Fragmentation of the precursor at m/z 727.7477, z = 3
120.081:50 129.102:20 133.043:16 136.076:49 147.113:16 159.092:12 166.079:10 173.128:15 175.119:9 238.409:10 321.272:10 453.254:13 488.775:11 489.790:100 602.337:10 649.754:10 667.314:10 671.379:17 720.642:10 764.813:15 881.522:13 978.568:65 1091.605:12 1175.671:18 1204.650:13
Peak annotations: 175.12 [y1+], 671.38 [y6+], 881.52 [y8+], 978.57 [y9+], 489.79 [y9++], 453.25 [b8++], 488.78 [b9++], 602.34 [b11++], 159.09 [W immonium]
Putative peptide: RPPPWSLAAQVPPLPTLQGR
Chance of being right: 90%
Lower-ranked matches: none close
Elemental formula: C101H161N29O25
Theoretical neutral mass: 2180.2218 Da
Mass error: -0.3 ppm
Cleavages seen: 6 of 19
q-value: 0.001
Protein match: Mitochondrial nucleoid-associated protein 1 (Mtnap1, Q6PIX9)
Protein positions: 457-476
Species: Mus musculus
Measured neutral mass: 2180.221 Da
Stretches of unproven order: R1-A8, Q10-V11, P13-L14, P15-G19

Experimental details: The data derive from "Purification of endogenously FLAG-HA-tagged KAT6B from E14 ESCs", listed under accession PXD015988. Sample species: Mus musculus. Sample details: strain: E14 embryonic stem cells; material: nuclear extract; genotype: endogenous N-terminal FLAG-HA-tagged Kat6b; treatment: FLAG affinity purification, bait KAT6B; extract: anti-FLAG pull-down eluate, in-gel trypsin digest. Enzymatic digestion was performed using trypsin. Mass spectrometer: Orbitrap Fusion Lumos. Fragmentation method: HCD.